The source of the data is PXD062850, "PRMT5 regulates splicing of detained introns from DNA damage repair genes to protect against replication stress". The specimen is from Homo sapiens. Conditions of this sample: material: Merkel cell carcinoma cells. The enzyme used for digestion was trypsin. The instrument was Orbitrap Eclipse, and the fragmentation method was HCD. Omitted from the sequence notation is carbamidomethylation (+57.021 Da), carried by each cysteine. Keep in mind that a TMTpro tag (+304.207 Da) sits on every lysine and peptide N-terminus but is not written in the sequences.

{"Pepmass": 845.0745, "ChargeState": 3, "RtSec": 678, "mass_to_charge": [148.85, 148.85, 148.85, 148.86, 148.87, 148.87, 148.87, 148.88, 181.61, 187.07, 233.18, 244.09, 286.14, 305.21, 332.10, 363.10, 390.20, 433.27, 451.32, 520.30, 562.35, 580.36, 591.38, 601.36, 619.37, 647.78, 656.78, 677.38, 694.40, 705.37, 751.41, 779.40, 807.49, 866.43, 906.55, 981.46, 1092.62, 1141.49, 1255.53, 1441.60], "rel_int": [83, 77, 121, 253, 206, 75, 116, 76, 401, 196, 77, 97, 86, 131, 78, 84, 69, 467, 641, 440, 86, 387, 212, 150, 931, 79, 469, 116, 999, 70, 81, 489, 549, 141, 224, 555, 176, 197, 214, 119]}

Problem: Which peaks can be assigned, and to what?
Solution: y1 +K = 451.32, y2 +E = 580.36, y3 +N = 694.40, y4 +I = 807.49, y5 +V = 906.55, y7 +GE = 1092.62, b1 +Q = 433.27, b2 +S = 520.30, b3 +V = 619.37, b4 +C = 779.40, b5 +S = 866.43, b6 +D = 981.46, b7 +C = 1141.49, b8 +N = 1255.53, b10 +GE = 1441.60, y2-H2O = 562.35, y3-NH3 = 677.38, b3-H2O = 601.36, a3 = 591.38, a4 = 751.41, int GE = 187.07, int NE = 244.09, int GEV = 286.14, int CNG = 332.10, int CSD = 363.10, whole tag = 305.21

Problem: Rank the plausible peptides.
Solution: QSVCSDCNGEGEVINEK, 0.99

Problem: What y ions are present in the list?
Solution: y1, y2, y3, y4, y5 and y7.